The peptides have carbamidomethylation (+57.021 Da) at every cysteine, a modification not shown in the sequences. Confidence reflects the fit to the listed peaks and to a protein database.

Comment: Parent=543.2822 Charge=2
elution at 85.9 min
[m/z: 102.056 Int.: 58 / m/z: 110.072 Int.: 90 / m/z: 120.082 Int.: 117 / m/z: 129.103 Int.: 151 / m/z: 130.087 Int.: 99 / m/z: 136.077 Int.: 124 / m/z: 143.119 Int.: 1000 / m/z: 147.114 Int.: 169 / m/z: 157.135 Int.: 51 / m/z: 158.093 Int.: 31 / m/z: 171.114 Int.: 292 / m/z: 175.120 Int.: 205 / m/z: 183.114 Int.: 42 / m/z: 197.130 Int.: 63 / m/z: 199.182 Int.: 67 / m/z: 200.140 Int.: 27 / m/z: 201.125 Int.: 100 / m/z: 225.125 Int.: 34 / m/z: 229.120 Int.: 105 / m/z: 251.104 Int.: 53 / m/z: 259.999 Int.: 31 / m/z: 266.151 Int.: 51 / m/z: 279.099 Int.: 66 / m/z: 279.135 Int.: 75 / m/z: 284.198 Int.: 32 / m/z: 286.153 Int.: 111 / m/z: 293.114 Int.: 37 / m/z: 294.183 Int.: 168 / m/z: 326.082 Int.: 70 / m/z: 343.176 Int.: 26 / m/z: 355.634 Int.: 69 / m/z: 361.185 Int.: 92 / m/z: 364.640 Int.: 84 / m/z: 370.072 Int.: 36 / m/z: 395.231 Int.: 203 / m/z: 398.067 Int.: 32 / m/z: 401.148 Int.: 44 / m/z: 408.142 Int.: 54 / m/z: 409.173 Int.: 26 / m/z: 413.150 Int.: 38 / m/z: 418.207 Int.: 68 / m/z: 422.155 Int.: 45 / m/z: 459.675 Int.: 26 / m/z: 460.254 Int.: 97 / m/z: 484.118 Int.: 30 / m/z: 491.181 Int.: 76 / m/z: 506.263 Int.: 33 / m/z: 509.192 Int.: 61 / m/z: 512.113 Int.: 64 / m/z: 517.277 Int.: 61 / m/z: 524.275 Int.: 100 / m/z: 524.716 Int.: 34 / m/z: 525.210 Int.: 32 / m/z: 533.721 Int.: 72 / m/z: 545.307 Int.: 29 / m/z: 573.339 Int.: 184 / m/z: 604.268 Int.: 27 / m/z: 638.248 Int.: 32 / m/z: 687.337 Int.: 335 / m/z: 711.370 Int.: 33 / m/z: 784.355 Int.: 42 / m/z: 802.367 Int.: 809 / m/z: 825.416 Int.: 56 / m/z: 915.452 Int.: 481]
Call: GLIDYETFK [good]
Precursor mass error: +5.3 ppm | Share of listed intensity explained: 67% | Cleavages seen: 7 of 8 | Observed mass: 1084.550 Da | Residues the ladder does not order: G1-L2
Peaks accounted for:
102.056 → imm. E
120.082 → imm. F
129.103 → y1-H2O+
130.087 → y1-NH3+
136.077 → imm. Y
143.119 → a2+
147.114 → y1+
171.114 → b2+
201.125 → internal ID-CO
229.120 → internal ID
251.104 → internal DY-CO
279.099 → internal DY
284.198 → b3+
293.114 → internal YE
294.183 → y2+
395.231 → y3+
408.142 → internal DYE
506.263 → y4-H2O+
509.192 → internal DYET
524.275 → y4+
687.337 → y5+
784.355 → y6-H2O+
802.367 → y6+
915.452 → y7+

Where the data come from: The sample comes from Homo sapiens. Sample details: material: saliva; clinical group: healthy; fraction: 1. Enzymatic digestion was performed using trypsin. The experiment used HCD for fragmentation.